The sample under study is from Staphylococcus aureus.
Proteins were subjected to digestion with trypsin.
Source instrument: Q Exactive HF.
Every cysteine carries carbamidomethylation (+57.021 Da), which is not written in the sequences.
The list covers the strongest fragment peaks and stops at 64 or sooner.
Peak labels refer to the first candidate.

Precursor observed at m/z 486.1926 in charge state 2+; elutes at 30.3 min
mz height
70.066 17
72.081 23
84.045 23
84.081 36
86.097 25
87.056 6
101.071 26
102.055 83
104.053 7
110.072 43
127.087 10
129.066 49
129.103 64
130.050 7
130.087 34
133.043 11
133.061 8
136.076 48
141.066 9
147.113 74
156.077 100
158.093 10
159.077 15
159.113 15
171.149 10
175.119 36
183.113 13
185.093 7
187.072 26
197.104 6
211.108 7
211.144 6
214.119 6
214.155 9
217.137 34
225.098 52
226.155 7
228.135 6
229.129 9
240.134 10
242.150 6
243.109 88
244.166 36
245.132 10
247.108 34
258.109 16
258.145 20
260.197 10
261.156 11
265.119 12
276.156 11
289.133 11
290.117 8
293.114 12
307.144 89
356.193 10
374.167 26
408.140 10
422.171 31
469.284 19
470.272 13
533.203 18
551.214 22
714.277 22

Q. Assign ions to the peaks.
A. {"147.113": "y1 +K", "307.144": "y2 +C", "422.171": "y3 +D", "551.214": "y4 +E", "714.277": "y5 +Y", "129.066": "b2 +AG", "258.109": "b3 +E", "129.103": "y1-H2O", "130.087": "y1-NH3", "289.133": "y2-H2O", "290.117": "y2-NH3", "533.203": "y4-H2O", "101.071": "a2", "408.140": "YED internal", "84.045": "imm E-H2O", "84.081": "imm K-NH3", "102.055": "imm E", "133.043": "imm C(cam)", "136.076": "imm Y"}

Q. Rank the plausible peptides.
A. AGEYEDCK
Confidence: 99%
Other contenders: none found